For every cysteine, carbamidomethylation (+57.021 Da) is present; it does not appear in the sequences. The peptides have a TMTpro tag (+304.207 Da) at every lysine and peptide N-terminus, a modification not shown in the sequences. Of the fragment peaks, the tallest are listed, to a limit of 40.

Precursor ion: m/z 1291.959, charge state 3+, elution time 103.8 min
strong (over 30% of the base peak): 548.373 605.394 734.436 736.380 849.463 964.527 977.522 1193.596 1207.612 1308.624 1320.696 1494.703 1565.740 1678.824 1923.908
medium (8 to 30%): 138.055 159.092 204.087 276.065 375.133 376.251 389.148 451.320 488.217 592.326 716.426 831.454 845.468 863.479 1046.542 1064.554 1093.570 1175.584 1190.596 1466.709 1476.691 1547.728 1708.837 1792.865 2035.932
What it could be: {"ATDGSLQSEDWALNMEICDIINETEEGPK": 0.99}
PTMs: only the fixed ones
Formula: C152[13C]14H263N37[15N]4O60S2
Theoretical neutral mass: 3872.8581 Da
Matched intensity: 98%
Bonds covered: 23 of 28
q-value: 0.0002
From protein: Target of myb1 homolog (Chicken), isoform CRA_a (Tom1, A6JY95)
Position in protein: 20-48
Taxon: Rattus norvegicus
Residues whose order the peaks leave open: T2-D3, G4-S5, E16-I17, C18-I20
Peak annotations: 159.092 = Imm-W, 276.065 = internal CD, 375.133 = internal NME, 376.251 = b1, 389.148 = internal ICD, 451.320 = y1, 488.217 = internal LNME, 548.373 = y2, 592.326 = b3, 605.394 = y3, 716.426 = y4-H2O, 734.436 = y4, 736.380 = b5, 831.454 = b6-H2O, 845.468 = y5-H2O, 849.463 = b6, 863.479 = y5, 964.527 = y6, 977.522 = b7, 1046.542 = b8-H2O, 1064.554 = b8, 1093.570 = y7, 1175.584 = b9-H2O, 1190.596 = y18^2, 1193.596 = b9, 1207.612 = y8, 1308.624 = b10, 1320.696 = y9, 1466.709 = a11, 1476.691 = b11-H2O, 1494.703 = b11, 1547.728 = b12-H2O, 1565.740 = b12, 1678.824 = b13, 1708.837 = y12, 1792.865 = b14, 1923.908 = b15, 2035.932 = b16-NH3

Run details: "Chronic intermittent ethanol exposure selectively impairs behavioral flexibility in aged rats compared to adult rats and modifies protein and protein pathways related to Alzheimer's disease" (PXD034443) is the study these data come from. The origin of the sample is Rattus norvegicus. Sample details: material: hippocampus; time: aged (70 weeks old at start); tmt mix: ethanol gavage and water gavage rats; fraction: 14. Proteins were cut into peptides with trypsin. Acquisition was done on Q Exactive HF.